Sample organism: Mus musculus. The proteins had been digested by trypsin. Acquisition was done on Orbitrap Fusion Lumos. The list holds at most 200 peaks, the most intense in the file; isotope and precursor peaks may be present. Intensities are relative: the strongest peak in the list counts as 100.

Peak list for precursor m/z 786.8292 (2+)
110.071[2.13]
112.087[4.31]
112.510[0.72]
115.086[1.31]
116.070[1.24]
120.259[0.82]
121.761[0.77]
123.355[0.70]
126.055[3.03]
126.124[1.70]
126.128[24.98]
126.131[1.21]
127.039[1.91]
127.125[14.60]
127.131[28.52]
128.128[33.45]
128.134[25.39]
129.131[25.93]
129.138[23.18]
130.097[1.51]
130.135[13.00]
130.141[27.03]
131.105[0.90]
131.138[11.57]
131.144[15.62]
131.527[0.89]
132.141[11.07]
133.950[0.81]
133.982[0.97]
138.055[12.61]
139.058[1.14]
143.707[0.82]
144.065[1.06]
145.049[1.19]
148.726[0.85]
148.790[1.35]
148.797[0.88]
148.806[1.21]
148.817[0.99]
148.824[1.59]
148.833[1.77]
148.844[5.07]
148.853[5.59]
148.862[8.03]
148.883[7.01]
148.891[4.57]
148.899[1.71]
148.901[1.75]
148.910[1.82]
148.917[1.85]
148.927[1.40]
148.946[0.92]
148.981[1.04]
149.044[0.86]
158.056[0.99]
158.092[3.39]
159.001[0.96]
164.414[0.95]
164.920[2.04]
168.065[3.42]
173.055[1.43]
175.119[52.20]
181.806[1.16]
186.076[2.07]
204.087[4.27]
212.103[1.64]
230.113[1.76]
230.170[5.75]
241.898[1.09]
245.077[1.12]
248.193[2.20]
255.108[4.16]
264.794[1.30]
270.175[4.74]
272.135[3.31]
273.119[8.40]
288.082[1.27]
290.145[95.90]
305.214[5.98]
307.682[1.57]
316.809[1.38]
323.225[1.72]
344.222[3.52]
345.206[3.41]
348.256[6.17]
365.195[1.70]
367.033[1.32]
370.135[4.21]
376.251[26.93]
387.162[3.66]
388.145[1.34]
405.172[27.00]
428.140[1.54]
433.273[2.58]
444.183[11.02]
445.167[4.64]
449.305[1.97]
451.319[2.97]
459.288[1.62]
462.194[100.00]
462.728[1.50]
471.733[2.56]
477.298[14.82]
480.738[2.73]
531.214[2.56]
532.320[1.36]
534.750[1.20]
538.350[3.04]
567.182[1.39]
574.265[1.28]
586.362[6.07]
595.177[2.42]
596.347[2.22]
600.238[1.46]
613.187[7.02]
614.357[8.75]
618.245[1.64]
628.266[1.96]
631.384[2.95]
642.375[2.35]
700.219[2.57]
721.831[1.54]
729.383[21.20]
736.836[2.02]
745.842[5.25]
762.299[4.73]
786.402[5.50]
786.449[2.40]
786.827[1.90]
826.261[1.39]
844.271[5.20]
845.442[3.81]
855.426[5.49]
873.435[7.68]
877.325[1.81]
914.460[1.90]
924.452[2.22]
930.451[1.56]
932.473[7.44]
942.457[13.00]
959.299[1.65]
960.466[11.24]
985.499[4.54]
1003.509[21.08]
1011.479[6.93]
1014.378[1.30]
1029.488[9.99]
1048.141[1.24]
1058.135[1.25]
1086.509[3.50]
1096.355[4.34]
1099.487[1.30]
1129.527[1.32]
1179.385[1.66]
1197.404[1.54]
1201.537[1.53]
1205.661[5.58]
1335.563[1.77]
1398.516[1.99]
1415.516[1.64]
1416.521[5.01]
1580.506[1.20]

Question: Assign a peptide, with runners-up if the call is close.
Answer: [+304.2071]-ATHDGSSC[+47.9847]GDDR
Match confidence: very likely, 90%

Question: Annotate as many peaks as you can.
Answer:
462.19	y4
290.15	y2
175.12	y1
128.13	tag reporter
127.13	tag reporter
130.14	tag reporter
405.17	y3
376.25	b1
129.13	tag reporter
128.13	tag reporter
126.13	tag reporter
129.14	tag reporter
729.38	b4
131.14	tag reporter
477.30	b2
127.13	tag reporter
130.14	tag reporter
942.46	b7-H2O
131.14	tag reporter
960.47	b7
132.14	tag reporter
444.18	y4-H2O
614.36	b3
273.12	y2-NH3
873.44	b6
932.47	a7
613.19	y5
348.26	a1
586.36	a3
305.21	intact tag
855.43	b6-H2O
844.27	y8
445.17	y4-NH3
1096.36	y10
112.09	immonium R-NH3
845.44	a6
387.16	y3-H2O
158.09	y1-NH3
272.14	y2-H2O
480.74	b7(2+)
700.22	y6
471.73	b7-H2O(2+)
595.18	y5-H2O
596.35	b3-H2O
110.07	immonium H
449.31	a2
786.83	p(2+)
126.12	tag reporter
1179.39	y11-H2O
959.30	y9
459.29	b2-H2O
1197.40	y11
173.06	int DG
826.26	y8-H2O
388.15	y3-NH3
288.08	int GDD
126.13	tag reporter

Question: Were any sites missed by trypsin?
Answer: No missed cleavages.

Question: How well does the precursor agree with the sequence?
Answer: Taking 786.8294 as the calculated m/z, the error equals -0.3 ppm.